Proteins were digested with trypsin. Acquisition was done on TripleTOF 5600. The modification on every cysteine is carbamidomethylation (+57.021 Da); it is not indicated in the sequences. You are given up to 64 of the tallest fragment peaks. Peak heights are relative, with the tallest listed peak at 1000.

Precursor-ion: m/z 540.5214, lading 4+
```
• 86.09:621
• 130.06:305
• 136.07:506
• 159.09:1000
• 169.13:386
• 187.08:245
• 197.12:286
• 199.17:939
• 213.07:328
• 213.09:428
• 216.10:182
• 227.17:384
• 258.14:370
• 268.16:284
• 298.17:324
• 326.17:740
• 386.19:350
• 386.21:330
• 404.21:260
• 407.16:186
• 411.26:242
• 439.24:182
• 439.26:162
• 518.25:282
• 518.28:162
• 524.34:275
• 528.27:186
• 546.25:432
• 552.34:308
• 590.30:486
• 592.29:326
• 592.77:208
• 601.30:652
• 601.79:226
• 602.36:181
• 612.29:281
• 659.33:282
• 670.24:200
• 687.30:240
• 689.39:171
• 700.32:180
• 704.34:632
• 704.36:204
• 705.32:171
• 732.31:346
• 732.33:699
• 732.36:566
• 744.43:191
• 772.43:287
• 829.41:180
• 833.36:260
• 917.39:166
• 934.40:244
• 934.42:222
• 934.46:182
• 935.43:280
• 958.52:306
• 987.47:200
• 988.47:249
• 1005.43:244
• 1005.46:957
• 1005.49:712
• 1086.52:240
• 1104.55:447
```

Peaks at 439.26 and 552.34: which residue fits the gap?
Measured gap 113.08 versus residue mass 113.08: a match to leucine or isoleucine (L/I).

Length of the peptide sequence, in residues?
The peptide is 18 residues long.

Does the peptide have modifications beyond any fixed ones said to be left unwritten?
None to report.

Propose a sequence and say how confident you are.
LLPDIYGWPVATENWEQK (99%)

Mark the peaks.
326.17 [int LPD], 386.21 [y3-H2O], 404.21 [y3], 411.26 [a4], 439.26 [b4], 552.34 [b5], 590.30 [y4], 592.29 [y10-H2O^2], 592.77 [y10-NH3^2], 601.30 [y10^2], 687.30 [y5-NH3], 704.34 [y5], 744.43 [a7], 772.43 [b7], 917.39 [y7-NH3], 934.42 [y7], 958.52 [b8], 987.47 [y8-H2O], 1005.46 [y8], 1086.52 [y9-H2O], 1104.55 [y9]

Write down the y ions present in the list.
y3, y4, y5, y7, y8, y9 and y10.

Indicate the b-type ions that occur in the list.
b4, b5, b7 and b8.